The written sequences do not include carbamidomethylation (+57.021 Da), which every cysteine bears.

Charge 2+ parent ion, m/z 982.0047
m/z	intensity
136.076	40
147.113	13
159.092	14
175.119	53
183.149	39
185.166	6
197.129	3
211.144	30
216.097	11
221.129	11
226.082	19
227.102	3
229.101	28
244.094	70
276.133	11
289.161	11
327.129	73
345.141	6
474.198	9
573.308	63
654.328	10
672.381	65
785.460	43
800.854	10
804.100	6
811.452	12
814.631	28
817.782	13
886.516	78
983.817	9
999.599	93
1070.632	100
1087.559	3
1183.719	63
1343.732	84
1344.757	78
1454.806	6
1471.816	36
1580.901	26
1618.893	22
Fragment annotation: 175.119 = y(1); 216.097 = a(2); 226.082 = b(2)-H2O; 244.094 = b(2); 276.133 = FQ internal; 289.161 = y(3); 327.129 = b(3)-H2O; 345.141 = b(3); 474.198 = b(4)-H2O; 573.308 = y(6); 672.381 = y(7); 785.460 = y(8); 886.516 = y(9); 999.599 = y(10); 1070.632 = y(11); 1183.719 = y(12); 1343.732 = y(13); 1454.806 = y(14)-NH3; 1471.816 = y(14); 1618.893 = y(15)
Candidate: NETFQCLALTLVGNIGGR
P(correct): 0.99
Also possible: -
Modified residues: only the fixed ones; Formula: C84H139N25O27S; Monoisotopic mass: 1961.9993 Da; Explained intensity: 71%; Cleavages seen: 13 of 17; Precursor neutral mass: 1961.995 Da; Stretches of unproven order: N1-E2, G13-I15

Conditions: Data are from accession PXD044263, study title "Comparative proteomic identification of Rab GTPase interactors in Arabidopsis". The analysed material came from Arabidopsis thaliana. The sample: strain: Col-0; material: roots; treatment: naphthyl acetic acid; dose: 5 µM; time: 3 days after treatment (17 days growth); medium: 0.3x Murashige and Skoog, 1% sucrose, liquid; extract: anti-GFP co-immunoprecipitation of crosslinked microsomes. Enzymatic digestion was performed using trypsin. Instrument used: Q Exactive.